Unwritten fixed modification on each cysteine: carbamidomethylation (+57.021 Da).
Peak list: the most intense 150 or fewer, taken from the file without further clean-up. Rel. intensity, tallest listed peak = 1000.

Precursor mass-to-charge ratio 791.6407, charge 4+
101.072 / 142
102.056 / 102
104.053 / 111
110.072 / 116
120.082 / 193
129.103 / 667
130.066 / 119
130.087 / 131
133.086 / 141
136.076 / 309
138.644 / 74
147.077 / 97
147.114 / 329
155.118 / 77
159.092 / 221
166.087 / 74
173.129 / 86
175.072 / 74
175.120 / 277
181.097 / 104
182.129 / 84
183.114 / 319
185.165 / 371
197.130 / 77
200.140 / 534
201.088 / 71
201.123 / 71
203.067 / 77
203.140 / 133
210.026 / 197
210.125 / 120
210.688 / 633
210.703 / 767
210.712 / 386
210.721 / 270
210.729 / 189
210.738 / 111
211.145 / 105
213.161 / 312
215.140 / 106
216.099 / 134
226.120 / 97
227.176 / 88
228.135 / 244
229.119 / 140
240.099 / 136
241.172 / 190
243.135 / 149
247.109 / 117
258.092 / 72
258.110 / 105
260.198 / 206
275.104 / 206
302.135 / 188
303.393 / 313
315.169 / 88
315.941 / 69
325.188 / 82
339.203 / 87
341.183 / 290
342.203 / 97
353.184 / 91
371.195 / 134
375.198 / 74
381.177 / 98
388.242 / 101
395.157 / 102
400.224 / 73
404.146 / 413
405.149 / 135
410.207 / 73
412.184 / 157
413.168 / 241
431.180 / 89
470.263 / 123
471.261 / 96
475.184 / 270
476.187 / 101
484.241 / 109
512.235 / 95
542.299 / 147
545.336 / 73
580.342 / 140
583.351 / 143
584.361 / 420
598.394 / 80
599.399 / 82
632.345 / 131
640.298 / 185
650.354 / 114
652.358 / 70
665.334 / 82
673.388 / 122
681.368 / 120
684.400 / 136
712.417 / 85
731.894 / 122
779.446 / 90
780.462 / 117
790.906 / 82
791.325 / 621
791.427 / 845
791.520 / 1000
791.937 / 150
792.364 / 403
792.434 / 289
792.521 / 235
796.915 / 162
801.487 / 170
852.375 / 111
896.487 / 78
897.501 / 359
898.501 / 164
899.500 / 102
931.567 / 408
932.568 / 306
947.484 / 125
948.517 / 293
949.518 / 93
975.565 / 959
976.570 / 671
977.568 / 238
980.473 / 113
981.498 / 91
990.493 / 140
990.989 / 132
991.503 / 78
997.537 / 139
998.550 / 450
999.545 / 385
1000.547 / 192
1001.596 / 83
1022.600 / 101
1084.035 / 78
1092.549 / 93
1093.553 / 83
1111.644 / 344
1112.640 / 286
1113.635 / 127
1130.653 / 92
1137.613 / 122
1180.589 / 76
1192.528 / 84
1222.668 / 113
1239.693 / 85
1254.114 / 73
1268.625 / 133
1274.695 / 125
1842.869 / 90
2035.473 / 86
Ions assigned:
- 147.114: y1 +K
- 260.198: y2 +L
- 545.336: y5 +EGV
- 673.388: y6 +Q
- 801.487: y7 +K
- 1001.596: y9 +SI
- 580.342: y11++ +GT
- 1274.695: y12 +D
- 681.368: y13++ +S
- 731.894: y14++ +T
- 990.493: y19++
- 228.135: b2 +QV
- 315.169: b3 +S
- 129.103: y1-H2O
- 130.087: y1-NH3
- 981.498: y19-H2O++
- 210.125: b2-H2O
- 412.184: b4-H2O
- 413.168: b4-NH3
- 512.235: b5-NH3
- 640.298: b6-H2O
- 852.375: b8-H2O
- 980.473: b9-H2O
- 101.072: a1
- 200.140: a2
- 302.135: internal VSD
- 341.183: internal PDK
- 431.180: internal SDVE
- 102.056: Imm-E
- 159.092: Imm-W
- 990.989: y19++ isotope
Likeliest peptide: QVSDVEPDKWSSDVETSDGTSIKQEGVLK
Confidence in the match: 90%
Mods: none | Calculated monoisotopic mass: 3162.5204 Da | Error: +4.2 ppm | Share of listed intensity explained: 20% | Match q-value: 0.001 | Protein: Putative cuticle protein LCP6 (Lcp6, P92184) | Protein's organism: Drosophila melanogaster | Measured neutral mass: 3162.534 Da

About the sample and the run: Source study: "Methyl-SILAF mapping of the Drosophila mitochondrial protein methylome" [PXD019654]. Sample origin: Drosophila melanogaster. The proteins were cleaved with trypsin. Spectra were acquired by HCD fragmentation.